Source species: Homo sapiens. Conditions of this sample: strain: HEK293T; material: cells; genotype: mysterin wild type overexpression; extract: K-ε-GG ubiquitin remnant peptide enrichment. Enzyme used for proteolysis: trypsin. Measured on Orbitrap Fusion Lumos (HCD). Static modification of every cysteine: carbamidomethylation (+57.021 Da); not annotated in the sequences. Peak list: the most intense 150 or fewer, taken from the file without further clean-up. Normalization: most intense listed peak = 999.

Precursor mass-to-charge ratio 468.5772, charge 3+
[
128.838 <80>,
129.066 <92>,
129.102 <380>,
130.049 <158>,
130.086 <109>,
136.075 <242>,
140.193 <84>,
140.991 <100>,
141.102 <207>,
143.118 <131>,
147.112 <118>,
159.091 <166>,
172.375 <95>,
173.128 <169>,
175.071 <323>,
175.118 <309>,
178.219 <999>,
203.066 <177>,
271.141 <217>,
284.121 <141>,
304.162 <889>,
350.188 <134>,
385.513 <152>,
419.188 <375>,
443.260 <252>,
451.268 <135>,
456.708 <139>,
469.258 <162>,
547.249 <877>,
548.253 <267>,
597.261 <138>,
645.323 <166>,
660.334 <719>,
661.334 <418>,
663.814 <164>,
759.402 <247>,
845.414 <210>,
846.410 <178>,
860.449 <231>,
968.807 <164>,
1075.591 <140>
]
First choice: DSVK[+114.0429]TVLQDER
Estimated probability: 99%
Not ruled out: none found
Mods: a diglycine remnant of ubiquitin on K4; Calculated monoisotopic mass: 1402.7052 Da; Intensity explained: 52%; Bond coverage: 8 of 10
Matched peaks: 175.071 = a2; 175.118 = y1; 203.066 = b2; 284.121 = b3-H2O; 304.162 = y2; 419.188 = y3; 443.260 = int VK[+114.0429]T; 547.249 = y4; 548.253 = y4+i; 645.323 = b5; 660.334 = y5; 661.334 = y5+i; 759.402 = y6; 860.449 = y7